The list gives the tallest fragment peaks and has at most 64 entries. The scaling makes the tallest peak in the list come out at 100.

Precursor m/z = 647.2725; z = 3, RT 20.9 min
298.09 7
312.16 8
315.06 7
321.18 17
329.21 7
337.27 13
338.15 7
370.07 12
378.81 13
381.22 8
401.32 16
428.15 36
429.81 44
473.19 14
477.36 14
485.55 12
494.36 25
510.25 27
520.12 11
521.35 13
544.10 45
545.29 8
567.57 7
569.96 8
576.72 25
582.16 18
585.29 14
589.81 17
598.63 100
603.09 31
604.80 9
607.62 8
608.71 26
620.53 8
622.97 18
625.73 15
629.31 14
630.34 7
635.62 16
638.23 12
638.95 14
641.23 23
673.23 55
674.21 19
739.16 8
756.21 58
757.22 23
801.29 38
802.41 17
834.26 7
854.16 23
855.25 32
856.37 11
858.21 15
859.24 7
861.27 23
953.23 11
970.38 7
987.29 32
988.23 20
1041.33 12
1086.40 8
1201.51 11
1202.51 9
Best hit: [TMT6plex]-ENAEQGEVDMES[Phospho]HR, 99%
Modifications: a TMT 6/10/11-plex tag on the N-terminus and phosphorylation on S12 | Formula: C71[13C]4H120N22[15N]O33PS | Intensity explained: 53% | Cleavages seen: 8 of 13 | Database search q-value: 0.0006 | Protein: CD99 antigen (CD99, P14209) | Measured neutral mass: 1938.796 Da | Stretches of unproven order: E1-N2, A3-E4, M10-S12, H13-R14
Identified fragments: 312.16 -> y2, 321.18 -> y5-H3PO4++, 370.07 -> y5++, 381.22 -> y3-H3PO4, 429.81 -> b6++, 473.19 -> b2, 477.36 -> y7++, 494.36 -> b7++, 521.35 -> y9-H3PO4++, 544.10 -> b3 or b8++, 585.29 -> y10-H3PO4++, 673.23 -> b4, 674.21 -> b4 isotope, 739.16 -> y5, 756.21 -> y6-H3PO4, 757.22 -> y6-H3PO4 isotope, 801.29 -> b5, 802.41 -> b5 isotope, 834.26 -> b13-H3PO4++, 854.16 -> y6, 855.25 -> y7-H3PO4, 856.37 -> y7-H3PO4 isotope, 858.21 -> b6, 859.24 -> b6 isotope, 953.23 -> y7, 970.38 -> b7-NH3, 987.29 -> b7, 988.23 -> b7 isotope, 1041.33 -> y9-H3PO4, 1086.40 -> b8, 1201.51 -> b9, 1202.51 -> b9 isotope

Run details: organism=Homo sapiens. Experimental condition: strain: HEK293T; material: cells; extract: phosphopeptide enrichment (Fe-NTA); fraction: 1. Proteolytic enzyme: trypsin. Mass spectrometer Orbitrap Fusion Lumos, fragmentation CID. Fragment masses are of low resolution, good to about 0.5 m/z.